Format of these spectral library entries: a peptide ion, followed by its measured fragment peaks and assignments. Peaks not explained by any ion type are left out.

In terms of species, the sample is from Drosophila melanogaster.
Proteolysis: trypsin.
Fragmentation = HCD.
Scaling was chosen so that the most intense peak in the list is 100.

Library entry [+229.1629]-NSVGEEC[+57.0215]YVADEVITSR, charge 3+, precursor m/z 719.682
112.0872 <3> <imm(R-NH3)>
133.0433 <22> <imm(C(cam))>
136.0760 <100> <imm(Y)>
158.0925 <6> <y(1)-NH3>
159.0767 <5> <internal GE-CO>
171.1129 <3> <internal VA>
175.1193 <20> <y(1)>
187.0716 <18> <internal GE>
201.1237 <5> <internal EV-CO>
215.1393 <5> <internal IT>
229.1184 <5> <internal EV>
230.1704 <28> <whole tag>
245.0773 <9> <internal DE>
245.1252 <4> <y(2)-NH3>
262.1517 <6> <y(2)>
298.1037 <3> <internal GEE-H2O>
316.1144 <13> <internal GEE>
344.1462 <4> <internal DEV>
344.2141 <4> <b(1)>
346.1729 <4> <y(3)-NH3>
363.1995 <9> <y(3)>
415.1833 <8> <internal VGEE>
431.2463 <16> <b(2)>
476.2838 <9> <y(4)>
502.3204 <7> <a(3)>
530.3151 <23> <b(3)>
575.3525 <9> <y(5)>
587.3362 <18> <b(4)>
686.3864 <3> <y(6)-H2O>
688.3841 <8> <a(5)>
704.3953 <13> <y(6)>
716.3795 <27> <b(5)>
817.4282 <5> <a(6)>
819.4236 <13> <y(7)>
820.4261 <14> <y(7) 13C>
845.4224 <21> <b(6)>
890.4594 <22> <y(8)>
891.4625 <25> <y(8) 13C>
989.5231 <5> <y(9)>
1005.4546 <7> <b(7)>
Estimated probability: 0.99

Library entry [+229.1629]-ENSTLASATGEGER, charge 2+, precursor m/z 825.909
112.0871 <16> <imm(R-NH3)>
158.0923 <18> <y(1)-NH3>
159.0764 <15> <internal AS>
175.1191 <90> <y(1)>
187.0713 <20> <internal GE>
230.1137 <12> <internal ASA>
230.1704 <100> <whole tag>
331.2186 <41> <a(1)>
344.1568 <14> <y(3)-NH3>
359.2131 <54> <b(1)>
361.1833 <49> <y(3)>
445.2607 <11> <a(2)>
473.1994 <9> <y(4)-NH3>
473.2562 <24> <b(2)>
530.2217 <9> <y(5)-NH3>
532.2936 <19> <a(3)>
547.2466 <14> <y(5)>
560.2884 <38> <b(3)>
633.3409 <14> <a(4)>
643.3271 <17> <b(4)-H2O>
661.3365 <54> <b(4)>
719.3330 <10> <y(7)>
746.4241 <14> <a(5)>
774.4199 <44> <b(5)>
806.3647 <20> <y(8)>
816.9064 <20> <p-H2O++>
817.4005 <24> <p-NH3++>
845.4586 <44> <b(6)>
877.4020 <32> <y(9)>
914.4815 <10> <b(7)-H2O>
932.4902 <30> <b(7)>
985.5176 <10> <b(8)-H2O>
990.4849 <21> <y(10)>
1003.5293 <15> <b(8)>
1091.5344 <21> <y(11)>
1104.5665 <8> <b(9)>
1178.5665 <28> <y(12)>
1290.6387 <10> <b(11)>
1292.6071 <45> <y(13)>
Estimated probability: 0.99

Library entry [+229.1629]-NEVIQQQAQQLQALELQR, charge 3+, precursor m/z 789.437
158.0927 <5> <y(1)-NH3>
172.1085 <4> <internal QA-CO>
175.1193 <31> <y(1)>
200.1034 <16> <internal QA>
214.1554 <5> <internal IQ-CO>
225.1237 <5> <internal LE-H2O>
230.1706 <12> <whole tag>
242.1503 <18> <internal IQ>
243.1342 <6> <internal LE>
257.1248 <26> <internal QQ>
286.1514 <10> <y(2)-NH3>
303.1781 <10> <y(2)>
313.1878 <6> <internal LQA>
328.1626 <11> <internal QQA>
370.2098 <6> <internal IQQ>
399.2361 <4> <y(3)-NH3>
416.2626 <23> <y(3)>
445.2623 <9> <a(2)>
473.2570 <62> <b(2)>
544.3315 <14> <a(3)>
545.3050 <19> <y(4)>
572.3256 <100> <b(3)>
657.4153 <7> <a(4)>
658.3876 <16> <y(5)>
685.4099 <92> <b(4)>
729.4276 <28> <y(6)>
785.4768 <6> <a(5)>
813.4689 <50> <b(5)>
840.4587 <13> <y(7)-NH3>
857.4863 <31> <y(7)>
941.5284 <20> <b(6)>
970.5698 <28> <y(8)>
1069.5880 <10> <b(7)>
1081.6011 <8> <y(9)-NH3>
1098.6284 <16> <y(9)>
1140.6233 <7> <b(8)>
1209.6635 <8> <y(10)-NH3>
1226.6876 <13> <y(10)>
1297.7235 <12> <y(11)>
Estimated probability: 0.99

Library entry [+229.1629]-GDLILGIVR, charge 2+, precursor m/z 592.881
112.0873 <9> <imm(R-NH3)>
143.1179 <7> <internal LG-CO>
158.0925 <24> <y(1)-NH3>
171.1128 <8> <internal LG>
175.1191 <89> <y(1)>
199.1808 <18> <internal LI-CO>
227.1756 <14> <internal LI>
229.1184 <6> <internal DL>
230.1702 <41> <whole tag>
257.1609 <29> <y(2)-NH3>
274.1875 <8> <y(2)>
284.1967 <23> <internal ILG>
287.1916 <8> <b(1)>
370.2447 <6> <y(3)-NH3>
397.2809 <6> <internal LILG>
402.2184 <100> <b(2)>
427.2661 <10> <y(4)-NH3>
444.2929 <14> <y(4)>
487.3074 <14> <a(3)>
515.3030 <99> <b(3)>
557.3773 <13> <y(5)>
600.3917 <25> <a(4)>
628.3871 <99> <b(4)>
670.4612 <12> <y(6)>
713.4763 <7> <a(5)>
741.4715 <32> <b(5)>
783.5457 <35> <y(7)>
798.4931 <62> <b(6)>
911.5782 <7> <b(7)>
Estimated probability: 0.99

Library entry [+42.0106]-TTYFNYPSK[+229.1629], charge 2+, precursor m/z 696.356
120.0810 <16> <imm(F)>
136.0758 <100> <imm(Y)>
227.1025 <30> <b(2)-H2O>
230.1703 <29> <whole tag>
237.1233 <17> <internal TY-CO>
245.1132 <5> <b(2)>
250.1188 <3> <internal NY-CO>
261.1234 <1> <internal YP>
262.1186 <5> <internal FN>
265.1181 <4> <internal TY>
278.1132 <1> <internal NY>
283.1439 <6> <internal YF-CO>
311.1390 <2> <internal YF>
376.2753 <23> <y(1)>
380.1816 <2> <a(3)>
390.1655 <7> <b(3)-H2O>
408.1766 <2> <b(3)>
463.3074 <13> <y(2)>
542.3500 <1> <y(3)-H2O>
560.3603 <36> <y(3)>
723.4255 <2> <y(4)>
984.5322 <1> <y(6)>
Estimated probability: 0.99